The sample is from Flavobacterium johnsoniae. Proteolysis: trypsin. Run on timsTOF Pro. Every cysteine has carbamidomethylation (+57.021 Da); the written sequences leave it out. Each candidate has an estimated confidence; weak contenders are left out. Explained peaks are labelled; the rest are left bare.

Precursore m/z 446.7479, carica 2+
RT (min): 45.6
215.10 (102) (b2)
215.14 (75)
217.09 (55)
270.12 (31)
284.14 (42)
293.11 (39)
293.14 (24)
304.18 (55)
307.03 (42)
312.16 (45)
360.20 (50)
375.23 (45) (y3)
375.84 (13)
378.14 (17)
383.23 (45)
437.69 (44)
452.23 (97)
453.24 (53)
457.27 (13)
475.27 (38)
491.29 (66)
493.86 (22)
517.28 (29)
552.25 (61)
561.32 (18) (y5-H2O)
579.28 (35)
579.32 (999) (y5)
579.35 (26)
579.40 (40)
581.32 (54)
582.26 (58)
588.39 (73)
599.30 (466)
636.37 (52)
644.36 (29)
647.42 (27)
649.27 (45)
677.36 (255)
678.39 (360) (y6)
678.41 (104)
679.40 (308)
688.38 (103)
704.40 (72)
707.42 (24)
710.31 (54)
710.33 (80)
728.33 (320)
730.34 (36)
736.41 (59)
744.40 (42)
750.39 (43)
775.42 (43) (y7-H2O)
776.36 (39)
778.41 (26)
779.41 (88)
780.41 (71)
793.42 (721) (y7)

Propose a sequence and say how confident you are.
#1 VDVGFTVR, high, 95%

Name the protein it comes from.
TonB-linked outer membrane protein, SusC/RagA family (SAMN05444388_103166, A0A1M5KPX7), residues 376 to 383.

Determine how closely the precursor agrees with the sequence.
Using the theoretical m/z of 446.7480, one obtains an error of -0.2 ppm.

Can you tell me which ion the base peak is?
m/z 579.32 represents y5, namely the last 5 residues (GFTVR), charge 1+.